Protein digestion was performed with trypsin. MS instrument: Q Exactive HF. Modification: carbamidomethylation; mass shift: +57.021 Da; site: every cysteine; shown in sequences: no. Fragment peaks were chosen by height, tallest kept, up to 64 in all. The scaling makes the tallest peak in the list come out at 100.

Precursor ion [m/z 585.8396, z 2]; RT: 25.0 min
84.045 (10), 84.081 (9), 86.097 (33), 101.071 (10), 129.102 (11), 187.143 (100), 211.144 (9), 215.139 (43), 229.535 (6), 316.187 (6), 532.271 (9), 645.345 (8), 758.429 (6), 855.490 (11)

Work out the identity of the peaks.
532.271: y(4)
645.345: y(5)
758.429: y(6)
855.490: y(7)
215.139: b(2)
316.187: b(3)
129.102: y(1)-H2O
187.143: a(2)
211.144: int PL
84.045: imm E-H2O
84.081: imm K-NH3
86.097: imm L/I
101.071: imm Q

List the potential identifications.
TITPLIEQQK (0.99)

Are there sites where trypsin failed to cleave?
No site was missed.

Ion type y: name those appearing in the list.
y4, y5, y6 and y7.

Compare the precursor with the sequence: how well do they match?
Referenced to the computed m/z of 585.8401, the error is -0.8 ppm.